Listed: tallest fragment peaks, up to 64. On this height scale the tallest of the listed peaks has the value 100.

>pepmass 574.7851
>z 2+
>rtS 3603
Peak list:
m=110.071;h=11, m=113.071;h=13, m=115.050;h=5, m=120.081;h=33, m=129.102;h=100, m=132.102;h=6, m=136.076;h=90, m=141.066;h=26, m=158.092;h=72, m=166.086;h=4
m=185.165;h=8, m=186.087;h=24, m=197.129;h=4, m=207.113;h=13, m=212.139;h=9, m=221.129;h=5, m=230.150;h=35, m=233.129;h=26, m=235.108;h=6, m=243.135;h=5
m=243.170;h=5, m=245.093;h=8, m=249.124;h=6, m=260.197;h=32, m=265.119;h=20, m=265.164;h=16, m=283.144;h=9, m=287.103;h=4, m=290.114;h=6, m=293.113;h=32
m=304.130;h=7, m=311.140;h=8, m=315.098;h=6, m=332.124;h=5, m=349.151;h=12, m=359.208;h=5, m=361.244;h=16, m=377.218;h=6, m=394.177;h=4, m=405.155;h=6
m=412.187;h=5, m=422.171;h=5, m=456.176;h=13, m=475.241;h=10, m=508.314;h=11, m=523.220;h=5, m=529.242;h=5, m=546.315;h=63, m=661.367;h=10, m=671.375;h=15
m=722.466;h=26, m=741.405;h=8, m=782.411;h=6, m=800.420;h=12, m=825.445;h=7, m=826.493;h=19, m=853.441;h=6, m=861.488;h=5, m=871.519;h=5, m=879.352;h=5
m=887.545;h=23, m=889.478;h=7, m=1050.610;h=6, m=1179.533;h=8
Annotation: 132.102 y1+ | 260.197 y2+ | 361.244 y3+ | 508.314 y4+ | 671.375 y5+ | 800.420 y6+ | 186.087 b2+ | 349.151 b3+ | 243.170 y2-NH3+ | 782.411 y6-H2O+ | 332.124 b3-NH3+ | 158.092 a2+ | 359.208 FTK-H2O internal | 377.218 FTK internal | 394.177 YFT-H2O internal | 412.187 YFT internal | 456.176 YEY internal | 120.081 imm F | 136.076 imm Y
First choice: NAYEYFTKI (near certain, 99%)
Precursor mass error: +0.6 ppm
Cleavages seen: 7 of 8
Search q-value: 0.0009
From protein: Bcl-2 homologous antagonist/killer (BAK1, Q16611)
Location: 106-114

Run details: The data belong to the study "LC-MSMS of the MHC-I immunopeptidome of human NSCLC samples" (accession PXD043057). The sample was prepared from Homo sapiens. Sample conditions: material: lung tumor tissue; clinical group: non-small cell lung carcinoma; extract: MHC class I immunoprecipitation (W6/32), eluted peptides. The peptides were not produced by a protease digestion step. Acquired on orbitrap.